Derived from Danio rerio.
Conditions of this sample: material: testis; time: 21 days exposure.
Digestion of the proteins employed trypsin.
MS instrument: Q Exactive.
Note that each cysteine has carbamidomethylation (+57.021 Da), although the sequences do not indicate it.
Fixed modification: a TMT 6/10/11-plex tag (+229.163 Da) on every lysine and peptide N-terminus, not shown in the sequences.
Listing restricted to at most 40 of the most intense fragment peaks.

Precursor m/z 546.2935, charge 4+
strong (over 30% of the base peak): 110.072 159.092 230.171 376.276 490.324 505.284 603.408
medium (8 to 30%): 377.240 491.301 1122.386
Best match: FIIHCHVPQWGSDK 0.90
PTMs: only the fixed ones | Formula: C95[13C]8H154N24[15N]2O24S | Theoretical neutral mass: 2181.1559 Da | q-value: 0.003 | From protein: Core histone macro-H2A.2 isoform X1 (macroh2a2, A0AC58H129) | Protein positions: 267-280 | Organism: Danio rerio | Neutral mass: 2181.145 Da | Residues whose order the peaks leave open: H4-S12
Identified fragments:
- 110.072: immonium H
- 159.092: immonium W
- 230.171: tag ion
- 376.276: y1
- 377.240: b1
- 490.324: b2
- 491.301: y2
- 603.408: b3